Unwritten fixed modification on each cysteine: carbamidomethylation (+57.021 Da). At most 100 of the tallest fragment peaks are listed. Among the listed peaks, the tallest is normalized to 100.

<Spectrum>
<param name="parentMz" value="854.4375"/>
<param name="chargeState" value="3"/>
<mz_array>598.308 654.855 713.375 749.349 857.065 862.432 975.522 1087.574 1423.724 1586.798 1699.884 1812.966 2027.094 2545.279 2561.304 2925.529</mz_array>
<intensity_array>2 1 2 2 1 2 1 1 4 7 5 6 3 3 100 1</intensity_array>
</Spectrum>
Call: SGENFK(hib)LLYDLADQLHAAVGASR [0.40]
Fragment annotation: y12++ 598.31 | y13++ 654.86 | b6 749.35 | b7 862.43 | b8 975.52 | y19++ 1087.57 | y14 1423.72 | y15 1586.80 | y16 1699.88 | y17 1812.97 | y18 2027.09 | prec 2561.30

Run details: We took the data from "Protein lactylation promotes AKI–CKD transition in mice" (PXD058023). The sample analysed here came from Mus musculus. Experimental condition: material: kidney. Protease: trypsin. The instrument was timsTOF Pro. These are deconvoluted peaks, so an ion of higher charge, the precursor included, can appear at its 1+ m/z.